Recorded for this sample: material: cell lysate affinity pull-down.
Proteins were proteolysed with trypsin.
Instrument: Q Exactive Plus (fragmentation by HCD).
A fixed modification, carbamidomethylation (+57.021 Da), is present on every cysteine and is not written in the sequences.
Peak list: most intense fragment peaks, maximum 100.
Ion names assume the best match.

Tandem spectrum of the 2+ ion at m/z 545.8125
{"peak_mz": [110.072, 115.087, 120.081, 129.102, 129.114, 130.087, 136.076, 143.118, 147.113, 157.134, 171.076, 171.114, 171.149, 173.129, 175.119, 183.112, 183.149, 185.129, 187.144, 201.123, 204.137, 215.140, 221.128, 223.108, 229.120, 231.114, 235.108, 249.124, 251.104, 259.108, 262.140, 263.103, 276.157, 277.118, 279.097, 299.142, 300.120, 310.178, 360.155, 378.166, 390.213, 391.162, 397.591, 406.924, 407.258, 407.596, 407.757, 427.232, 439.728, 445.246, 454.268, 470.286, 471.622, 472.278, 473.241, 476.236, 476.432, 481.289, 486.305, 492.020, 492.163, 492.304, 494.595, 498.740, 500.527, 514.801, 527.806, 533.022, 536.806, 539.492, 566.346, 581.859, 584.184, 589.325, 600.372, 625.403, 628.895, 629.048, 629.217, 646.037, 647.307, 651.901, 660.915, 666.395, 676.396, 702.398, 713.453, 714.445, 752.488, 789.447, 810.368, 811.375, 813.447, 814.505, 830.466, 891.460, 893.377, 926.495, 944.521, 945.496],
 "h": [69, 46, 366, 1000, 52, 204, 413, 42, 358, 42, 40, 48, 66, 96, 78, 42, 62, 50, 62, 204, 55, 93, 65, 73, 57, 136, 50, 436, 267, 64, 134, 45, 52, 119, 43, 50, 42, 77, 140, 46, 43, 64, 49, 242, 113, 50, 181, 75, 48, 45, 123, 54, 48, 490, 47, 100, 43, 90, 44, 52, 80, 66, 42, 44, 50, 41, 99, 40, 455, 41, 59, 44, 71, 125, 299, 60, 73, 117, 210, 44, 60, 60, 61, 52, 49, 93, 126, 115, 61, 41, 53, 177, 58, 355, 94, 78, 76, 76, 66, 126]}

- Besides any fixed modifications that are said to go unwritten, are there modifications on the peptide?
  None to report.

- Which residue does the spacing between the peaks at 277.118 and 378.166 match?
  That is a gap of 101.048, so it matches threonine (T) (residue mass 101.048).

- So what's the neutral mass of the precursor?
  Computed: 1089.610 Da. Method: (m/z − 1.00728) × 2.

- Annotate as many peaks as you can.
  {"y(1)": 147.11, "y(2)": 262.14, "y(4)": 472.28, "y(5)": 600.37, "y(6)": 713.45, "y(7)": 814.51, "y(7) 2+": 407.76, "y(8) 2+": 481.29, "b(2)": 277.12, "b(3)": 378.17, "b(5) 2+": 310.18, "y(1)-H2O": 129.10, "y(1)-NH3": 130.09, "y(4)-H2O": 454.27, "b(2)-H2O": 259.11, "b(3)-H2O": 360.16, "b(4)-H2O": 473.24, "b(8)-H2O": 926.50, "a(2)": 249.12, "precursor-H2O 2+": 536.81, "F immonium": 120.08}

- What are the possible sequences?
  EFTIKPLDK 99%